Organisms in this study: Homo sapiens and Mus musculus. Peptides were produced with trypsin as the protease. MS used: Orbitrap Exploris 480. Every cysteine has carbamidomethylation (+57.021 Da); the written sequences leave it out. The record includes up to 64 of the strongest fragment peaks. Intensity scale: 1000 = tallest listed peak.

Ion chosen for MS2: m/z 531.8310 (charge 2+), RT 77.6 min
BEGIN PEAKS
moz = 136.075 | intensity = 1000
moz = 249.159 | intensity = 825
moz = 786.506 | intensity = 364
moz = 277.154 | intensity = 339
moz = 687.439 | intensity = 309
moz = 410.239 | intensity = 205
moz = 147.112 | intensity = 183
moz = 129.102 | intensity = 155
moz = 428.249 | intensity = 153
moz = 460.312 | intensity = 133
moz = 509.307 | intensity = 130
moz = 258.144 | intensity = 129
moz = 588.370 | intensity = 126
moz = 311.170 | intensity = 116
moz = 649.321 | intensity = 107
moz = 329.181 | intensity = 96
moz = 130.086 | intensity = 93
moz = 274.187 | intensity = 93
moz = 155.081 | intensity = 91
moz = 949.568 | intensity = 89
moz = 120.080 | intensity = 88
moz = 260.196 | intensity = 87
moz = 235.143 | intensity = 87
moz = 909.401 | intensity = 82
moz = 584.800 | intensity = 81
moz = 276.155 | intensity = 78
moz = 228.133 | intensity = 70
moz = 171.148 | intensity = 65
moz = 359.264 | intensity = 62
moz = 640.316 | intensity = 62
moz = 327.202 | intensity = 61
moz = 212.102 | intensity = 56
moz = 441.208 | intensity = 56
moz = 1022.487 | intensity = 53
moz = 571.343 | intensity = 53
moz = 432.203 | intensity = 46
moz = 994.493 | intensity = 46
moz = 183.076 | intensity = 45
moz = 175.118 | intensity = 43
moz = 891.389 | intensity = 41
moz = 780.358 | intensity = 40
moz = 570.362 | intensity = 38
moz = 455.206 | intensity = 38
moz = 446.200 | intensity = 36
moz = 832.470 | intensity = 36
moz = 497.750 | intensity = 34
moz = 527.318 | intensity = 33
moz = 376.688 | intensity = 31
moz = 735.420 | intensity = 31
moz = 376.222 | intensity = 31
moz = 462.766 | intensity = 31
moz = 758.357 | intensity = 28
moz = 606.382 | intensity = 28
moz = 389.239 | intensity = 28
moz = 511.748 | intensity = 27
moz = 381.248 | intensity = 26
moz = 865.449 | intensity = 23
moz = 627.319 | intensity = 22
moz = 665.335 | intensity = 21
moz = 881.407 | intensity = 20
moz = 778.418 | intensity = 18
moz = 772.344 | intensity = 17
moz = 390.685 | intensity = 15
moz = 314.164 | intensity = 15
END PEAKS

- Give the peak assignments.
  [(129.102, "y1-H2O"), (130.086, "y1-NH3"), (136.075, "immonium Y"), (147.112, "y1"), (228.133, "VQ internal"), (249.159, "a2"), (260.196, "y2"), (277.154, "b2"), (311.170, "VQT-H2O internal"), (327.202, "VVQ internal"), (329.181, "VQT internal"), (359.264, "y3"), (376.222, "b3"), (428.249, "VVQT internal"), (460.312, "y4"), (570.362, "y5-H2O"), (571.343, "y5-NH3"), (588.370, "y5"), (687.439, "y6"), (786.506, "y7"), (949.568, "y8")]

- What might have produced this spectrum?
  LYVVQTVIK (prob. 99%)

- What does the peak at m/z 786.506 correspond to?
  The peak at m/z 786.506 is y7: the last 7 residues (VVQTVIK), charge 1+.